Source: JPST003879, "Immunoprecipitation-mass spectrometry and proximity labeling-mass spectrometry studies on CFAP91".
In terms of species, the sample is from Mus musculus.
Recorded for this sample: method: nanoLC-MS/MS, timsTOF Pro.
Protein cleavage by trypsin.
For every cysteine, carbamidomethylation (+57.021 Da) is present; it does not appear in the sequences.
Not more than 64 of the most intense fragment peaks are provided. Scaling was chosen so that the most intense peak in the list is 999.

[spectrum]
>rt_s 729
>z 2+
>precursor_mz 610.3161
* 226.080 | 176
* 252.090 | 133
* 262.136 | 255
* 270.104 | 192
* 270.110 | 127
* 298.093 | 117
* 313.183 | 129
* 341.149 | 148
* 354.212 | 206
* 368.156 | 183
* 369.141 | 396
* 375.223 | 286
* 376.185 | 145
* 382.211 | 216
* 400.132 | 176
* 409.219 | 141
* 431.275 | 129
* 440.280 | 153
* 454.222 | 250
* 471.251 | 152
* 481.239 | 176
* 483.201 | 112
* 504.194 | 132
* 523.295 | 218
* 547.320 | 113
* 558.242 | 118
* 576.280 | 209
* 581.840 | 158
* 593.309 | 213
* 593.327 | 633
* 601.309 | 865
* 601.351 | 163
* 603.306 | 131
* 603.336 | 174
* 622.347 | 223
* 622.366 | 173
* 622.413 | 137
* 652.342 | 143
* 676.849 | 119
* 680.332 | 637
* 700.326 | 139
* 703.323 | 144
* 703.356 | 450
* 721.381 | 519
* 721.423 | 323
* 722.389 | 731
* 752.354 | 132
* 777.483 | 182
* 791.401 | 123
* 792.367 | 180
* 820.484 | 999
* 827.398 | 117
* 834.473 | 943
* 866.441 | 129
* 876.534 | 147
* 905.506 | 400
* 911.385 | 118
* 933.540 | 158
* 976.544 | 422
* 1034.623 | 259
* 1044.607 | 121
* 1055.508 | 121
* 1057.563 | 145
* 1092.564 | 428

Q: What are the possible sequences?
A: QDAAIQAFLDK (almost certain)

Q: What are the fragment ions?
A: b2-18 (226.08), y2 (262.14), b4-18 (368.16), b4-17 (369.14), y3 (375.22), int FLD (376.19), b5-18 (481.24), y5 (593.33), precursor-18^2 (601.31), b7-18 (680.33), y6 (721.38), b8-18 (827.40), y7 (834.47), y8 (905.51), y9 (976.54), b10-18 (1055.51)

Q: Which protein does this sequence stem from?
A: IQ motif and ubiquitin-like domain-containing protein (Iqub, Q8CDK3), residues 456 to 466.

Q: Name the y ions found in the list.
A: y2, y3, y5, y6, y7, y8 and y9.